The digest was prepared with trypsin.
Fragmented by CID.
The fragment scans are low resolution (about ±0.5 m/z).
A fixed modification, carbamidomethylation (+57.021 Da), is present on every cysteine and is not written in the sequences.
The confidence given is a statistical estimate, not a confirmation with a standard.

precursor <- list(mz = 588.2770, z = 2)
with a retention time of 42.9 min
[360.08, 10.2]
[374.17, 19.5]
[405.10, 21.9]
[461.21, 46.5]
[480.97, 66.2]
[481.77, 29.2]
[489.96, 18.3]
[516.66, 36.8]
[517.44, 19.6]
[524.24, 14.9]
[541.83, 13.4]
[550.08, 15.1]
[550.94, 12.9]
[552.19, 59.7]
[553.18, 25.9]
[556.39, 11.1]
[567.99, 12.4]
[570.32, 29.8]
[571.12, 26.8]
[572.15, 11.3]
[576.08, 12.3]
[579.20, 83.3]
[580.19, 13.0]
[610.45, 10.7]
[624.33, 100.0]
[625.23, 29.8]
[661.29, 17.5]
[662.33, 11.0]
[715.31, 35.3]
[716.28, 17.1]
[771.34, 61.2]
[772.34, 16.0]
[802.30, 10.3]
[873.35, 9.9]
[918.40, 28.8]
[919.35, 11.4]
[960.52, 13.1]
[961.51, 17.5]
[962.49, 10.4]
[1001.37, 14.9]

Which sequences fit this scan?
AGEFFYSAQR
Match confidence: 99%

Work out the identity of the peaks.
y3 +AQR = 374.17 | y4 +S = 461.21 | y5 +Y = 624.33 | y6 +F = 771.34 | y7 +F = 918.40 | b4 = 405.10 | b5 +F = 552.19 | b6 +Y = 715.31 | b7 +S = 802.30 | b8 +A = 873.35 | b9 +Q = 1001.37 | y8++ or a5 = 524.24 | p-H2O++ = 579.20 | b5 13C = 553.18 | y5 13C = 625.23 | b6 13C = 716.28 | y6 13C = 772.34 | y7 13C = 919.35